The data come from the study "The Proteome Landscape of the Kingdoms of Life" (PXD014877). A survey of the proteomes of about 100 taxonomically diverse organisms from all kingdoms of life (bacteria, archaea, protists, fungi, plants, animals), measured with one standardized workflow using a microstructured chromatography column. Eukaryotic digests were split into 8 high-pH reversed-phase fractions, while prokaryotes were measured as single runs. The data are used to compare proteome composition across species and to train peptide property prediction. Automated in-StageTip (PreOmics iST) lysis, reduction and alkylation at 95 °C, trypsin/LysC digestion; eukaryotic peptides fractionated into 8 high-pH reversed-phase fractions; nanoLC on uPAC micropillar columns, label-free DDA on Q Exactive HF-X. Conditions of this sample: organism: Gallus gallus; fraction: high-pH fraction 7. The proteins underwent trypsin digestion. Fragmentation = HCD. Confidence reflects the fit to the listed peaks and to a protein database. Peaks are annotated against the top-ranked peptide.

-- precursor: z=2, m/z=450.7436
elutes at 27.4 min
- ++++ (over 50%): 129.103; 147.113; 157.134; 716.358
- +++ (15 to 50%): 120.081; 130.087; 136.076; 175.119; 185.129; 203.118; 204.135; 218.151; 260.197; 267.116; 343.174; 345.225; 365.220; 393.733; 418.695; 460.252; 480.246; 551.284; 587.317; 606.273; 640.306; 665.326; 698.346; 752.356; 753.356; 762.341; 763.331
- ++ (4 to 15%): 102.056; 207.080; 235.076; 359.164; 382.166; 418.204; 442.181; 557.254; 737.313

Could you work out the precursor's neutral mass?
M = (m/z − 1.00728) × 2 = 899.473 Da.

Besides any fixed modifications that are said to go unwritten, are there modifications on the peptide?
No, none to report.

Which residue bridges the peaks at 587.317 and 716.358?
The spacing comes out at 129.041. That corresponds to glutamate (E), residue mass 129.043.

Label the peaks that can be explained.
  157.134 a2+
  147.113 y1+
  129.103 y1-H2O+
  716.358 y7+
  218.151 y2+
  130.087 y1-NH3+
  587.317 y6+
  185.129 b2+
  665.326 b7-H2O+
  698.346 y7-H2O+
  102.056 Imm-E

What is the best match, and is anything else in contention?
AIEGPSQAK [almost certain]

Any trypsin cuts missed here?
No missed cleavages.

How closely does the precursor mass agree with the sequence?
The theoretical m/z is 450.7429, which gives an error of +1.6 ppm.